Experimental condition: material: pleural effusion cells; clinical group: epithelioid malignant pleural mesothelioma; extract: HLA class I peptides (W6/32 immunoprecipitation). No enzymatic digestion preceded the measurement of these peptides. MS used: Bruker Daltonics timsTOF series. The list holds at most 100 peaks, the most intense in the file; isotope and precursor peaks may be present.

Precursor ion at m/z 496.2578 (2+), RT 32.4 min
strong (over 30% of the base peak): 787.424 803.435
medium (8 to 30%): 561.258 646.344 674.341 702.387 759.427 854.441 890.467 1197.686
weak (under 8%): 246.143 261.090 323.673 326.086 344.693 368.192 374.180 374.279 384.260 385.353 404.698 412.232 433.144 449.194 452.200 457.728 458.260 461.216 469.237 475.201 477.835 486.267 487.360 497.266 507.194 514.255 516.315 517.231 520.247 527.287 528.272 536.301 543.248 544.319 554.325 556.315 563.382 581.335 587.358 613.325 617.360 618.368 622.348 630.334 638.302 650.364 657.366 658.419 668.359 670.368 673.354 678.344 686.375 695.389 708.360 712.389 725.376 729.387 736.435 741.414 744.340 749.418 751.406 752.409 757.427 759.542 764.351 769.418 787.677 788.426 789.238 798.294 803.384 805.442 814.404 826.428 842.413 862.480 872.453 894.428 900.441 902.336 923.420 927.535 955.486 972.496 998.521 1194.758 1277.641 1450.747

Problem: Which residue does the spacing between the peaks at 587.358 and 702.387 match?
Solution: They sit 115.029 apart, and that matches aspartate (D) (residue mass 115.027).

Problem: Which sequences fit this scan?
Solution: TSTDRLLW
Match confidence: 99%

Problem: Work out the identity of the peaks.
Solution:
486.267 → int(TDRL)
543.248 → b5-H2O
561.258 → b5
587.358 → y4
646.344 → a6
674.341 → b6
702.387 → y5
759.427 → a7
769.418 → b7-H2O
787.424 → b7
788.426 → b7+i
803.435 → y6
872.453 → y7-H2O
890.467 → y7

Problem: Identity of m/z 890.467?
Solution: m/z 890.467: y7, the last 7 residues (STDRLLW), charge 1+.